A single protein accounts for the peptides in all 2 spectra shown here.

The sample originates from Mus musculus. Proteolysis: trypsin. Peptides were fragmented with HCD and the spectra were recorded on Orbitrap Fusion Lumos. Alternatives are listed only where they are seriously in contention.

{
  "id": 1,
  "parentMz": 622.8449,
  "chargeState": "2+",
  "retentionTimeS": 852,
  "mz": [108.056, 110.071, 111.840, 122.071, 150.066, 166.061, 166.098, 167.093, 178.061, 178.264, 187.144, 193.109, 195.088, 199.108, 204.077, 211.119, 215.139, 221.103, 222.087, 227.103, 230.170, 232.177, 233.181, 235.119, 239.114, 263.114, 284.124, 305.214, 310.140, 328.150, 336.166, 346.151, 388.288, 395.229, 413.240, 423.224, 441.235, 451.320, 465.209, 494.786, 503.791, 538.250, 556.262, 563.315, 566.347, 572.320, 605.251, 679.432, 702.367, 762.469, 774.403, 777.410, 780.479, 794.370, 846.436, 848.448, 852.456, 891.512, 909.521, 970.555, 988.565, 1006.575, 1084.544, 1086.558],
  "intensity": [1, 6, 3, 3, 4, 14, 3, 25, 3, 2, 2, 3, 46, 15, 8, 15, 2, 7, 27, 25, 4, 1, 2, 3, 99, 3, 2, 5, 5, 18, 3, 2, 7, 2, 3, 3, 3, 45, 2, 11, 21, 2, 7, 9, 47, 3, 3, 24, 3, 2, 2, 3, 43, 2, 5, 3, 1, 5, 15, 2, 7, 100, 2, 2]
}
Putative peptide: THPETLDK(+304.21)
Confidence in the match: 0.99
Labelled peaks:
110.071,H immonium
187.144,int TL-CO
199.108,int PE-CO
211.119,a2
215.139,int TL
221.103,b2-H2O
227.103,int PE
235.119,int HP
239.114,b2
305.214,intact tag
310.140,int PET-H2O
328.150,int PET
336.166,b3
441.235,int PETL
451.320,y1
465.209,b4
494.786,y6-H2O++
503.791,y6++
556.262,int PETLD
563.315,y7-H2O++
566.347,y2
572.320,y7++
679.432,y3
762.469,y4-H2O
780.479,y4
794.370,b7
891.512,y5-H2O
909.521,y5
988.565,y6-H2O
1006.575,y6

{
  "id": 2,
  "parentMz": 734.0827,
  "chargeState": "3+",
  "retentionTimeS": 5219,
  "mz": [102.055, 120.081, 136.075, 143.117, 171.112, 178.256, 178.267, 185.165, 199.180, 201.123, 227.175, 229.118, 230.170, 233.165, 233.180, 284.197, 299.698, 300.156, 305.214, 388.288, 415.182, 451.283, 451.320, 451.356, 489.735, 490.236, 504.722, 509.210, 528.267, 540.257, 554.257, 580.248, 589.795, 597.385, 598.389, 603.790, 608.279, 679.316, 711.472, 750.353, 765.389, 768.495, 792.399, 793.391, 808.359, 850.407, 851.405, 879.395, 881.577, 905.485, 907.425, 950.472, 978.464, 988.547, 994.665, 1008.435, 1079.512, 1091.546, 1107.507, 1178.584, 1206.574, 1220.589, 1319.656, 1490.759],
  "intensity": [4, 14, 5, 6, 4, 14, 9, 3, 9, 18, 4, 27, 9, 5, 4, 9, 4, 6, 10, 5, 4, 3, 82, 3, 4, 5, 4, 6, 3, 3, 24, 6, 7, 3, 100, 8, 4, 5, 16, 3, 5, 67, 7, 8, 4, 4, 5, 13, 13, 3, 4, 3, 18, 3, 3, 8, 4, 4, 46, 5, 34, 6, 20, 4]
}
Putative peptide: VEADLAGHGQEVLIGLFK(+304.21)
Confidence in the match: 0.99
Labelled peaks:
102.055,E immonium
120.081,F immonium
143.117,int IG-CO
171.112,int IG
199.180,int LI-CO
201.123,a2
227.175,int LI
229.118,b2
284.197,int LIG
299.698,y2++
300.156,b3
305.214,intact tag
415.182,b4
451.320,y1
489.735,b10++
528.267,b5
554.257,b11++
598.389,y2
603.790,b12++
711.472,y3
765.389,a8
768.495,y4
793.391,b8
850.407,b9
881.577,y5
950.472,a10
978.464,b10
994.665,y6
1079.512,a11
1107.507,b11
1178.584,a12
1206.574,b12
1319.656,b13

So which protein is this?
Myoglobin (Mb, P04247).

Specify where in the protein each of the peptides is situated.
VEADLAGHGQEVLIGLFK (18-35), THPETLDK (36-43).

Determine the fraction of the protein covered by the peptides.
17% of the protein: 26 of 154 residues.